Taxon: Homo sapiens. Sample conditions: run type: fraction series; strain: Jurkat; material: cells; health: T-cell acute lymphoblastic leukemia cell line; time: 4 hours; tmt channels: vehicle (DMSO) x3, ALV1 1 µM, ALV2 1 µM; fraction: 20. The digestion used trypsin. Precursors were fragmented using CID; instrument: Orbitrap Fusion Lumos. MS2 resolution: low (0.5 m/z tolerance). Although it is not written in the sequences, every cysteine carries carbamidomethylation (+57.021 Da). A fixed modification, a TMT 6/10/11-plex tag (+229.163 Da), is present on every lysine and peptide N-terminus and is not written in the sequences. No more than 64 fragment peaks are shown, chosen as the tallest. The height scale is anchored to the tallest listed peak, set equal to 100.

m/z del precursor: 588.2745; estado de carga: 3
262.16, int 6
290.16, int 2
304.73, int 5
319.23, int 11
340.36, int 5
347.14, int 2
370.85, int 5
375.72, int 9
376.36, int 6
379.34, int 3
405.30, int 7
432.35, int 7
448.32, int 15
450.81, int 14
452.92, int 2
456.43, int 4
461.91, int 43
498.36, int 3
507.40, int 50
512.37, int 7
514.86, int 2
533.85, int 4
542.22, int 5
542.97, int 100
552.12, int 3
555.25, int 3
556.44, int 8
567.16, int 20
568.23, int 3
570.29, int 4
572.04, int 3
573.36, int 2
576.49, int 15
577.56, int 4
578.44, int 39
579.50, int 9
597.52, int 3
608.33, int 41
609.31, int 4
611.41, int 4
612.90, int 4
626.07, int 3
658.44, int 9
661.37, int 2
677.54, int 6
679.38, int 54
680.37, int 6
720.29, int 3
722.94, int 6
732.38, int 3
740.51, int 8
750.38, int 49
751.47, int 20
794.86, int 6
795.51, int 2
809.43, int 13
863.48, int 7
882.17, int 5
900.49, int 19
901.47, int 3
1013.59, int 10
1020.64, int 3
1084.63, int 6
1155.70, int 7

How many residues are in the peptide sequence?
A total of 13 residues.

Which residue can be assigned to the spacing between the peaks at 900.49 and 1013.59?
The spacing comes out at 113.10. That corresponds to leucine or isoleucine (L/I), residue mass 113.08.

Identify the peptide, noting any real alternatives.
AFYECLAACEGSR (confidence 99%)

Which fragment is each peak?
262.16  y2
319.23  y3
608.33  y5
304.73  y5^2
679.38  y6
340.36  y6^2
750.38  y7
375.72  y7^2
863.48  y8
432.35  y8^2
512.37  y9^2
611.41  b3
740.51  b4
900.49  b5
450.81  b5^2
1013.59  b6
507.40  b6^2
1084.63  b7
542.97  b7^2
1155.70  b8
578.44  b8^2
661.37  y6-H2O
448.32  y4 or b2
658.44  y11^2 or b9^2
609.31  y5+i
680.37  y6+i
901.47  b5+i

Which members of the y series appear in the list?
y2, y3, y5, y6, y7, y8 and y9.

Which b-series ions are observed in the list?
b3, b4, b5, b6, b7 and b8.

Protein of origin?
Cartilage-associated protein (CRTAP, O75718), residues 239 to 251.

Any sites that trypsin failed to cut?
No missed cleavages.